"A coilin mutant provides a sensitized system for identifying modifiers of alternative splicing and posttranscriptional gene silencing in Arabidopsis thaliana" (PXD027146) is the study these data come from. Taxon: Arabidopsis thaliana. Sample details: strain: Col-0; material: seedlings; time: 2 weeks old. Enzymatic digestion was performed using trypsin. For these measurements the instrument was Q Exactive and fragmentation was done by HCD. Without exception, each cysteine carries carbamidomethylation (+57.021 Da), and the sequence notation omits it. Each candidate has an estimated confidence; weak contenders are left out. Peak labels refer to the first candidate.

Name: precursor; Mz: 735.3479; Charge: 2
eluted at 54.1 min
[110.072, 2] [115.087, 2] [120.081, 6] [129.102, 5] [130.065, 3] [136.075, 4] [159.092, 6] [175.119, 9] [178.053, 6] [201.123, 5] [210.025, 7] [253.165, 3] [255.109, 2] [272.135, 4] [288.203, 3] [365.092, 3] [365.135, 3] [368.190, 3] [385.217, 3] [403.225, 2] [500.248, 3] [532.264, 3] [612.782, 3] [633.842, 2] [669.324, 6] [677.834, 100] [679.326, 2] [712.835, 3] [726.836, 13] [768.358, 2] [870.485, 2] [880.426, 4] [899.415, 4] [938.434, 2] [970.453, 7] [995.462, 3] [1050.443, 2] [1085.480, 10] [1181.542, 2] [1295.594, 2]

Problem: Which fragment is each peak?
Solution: 175.119 (y1); 532.264 (y4); 679.326 (y5); 899.415 (y7); 970.453 (y8); 1085.480 (y9); 677.834 (y11^2); 385.217 (b3); 500.248 (b4); 938.434 (b8); 995.462 (b9); 1181.542 (b10); 1295.594 (b11); 272.135 (y2-17); 612.782 (y10-17^2); 669.324 (y11-17^2); 368.190 (b3-17); 201.123 (a2); 726.836 (p-17^2); 120.081 (imm(F)); 136.075 (imm(Y)); 159.092 (imm(W))

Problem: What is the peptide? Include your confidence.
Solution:
* N[Deamidated]LRDAGYFGWNR - 99%

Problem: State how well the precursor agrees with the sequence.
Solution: The m/z should be 735.3497 in theory, so the error is -2.4 ppm.

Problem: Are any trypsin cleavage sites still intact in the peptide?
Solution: Cleavage was missed after R3, for a total of 1.

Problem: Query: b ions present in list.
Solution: b3, b4, b8, b9, b10 and b11.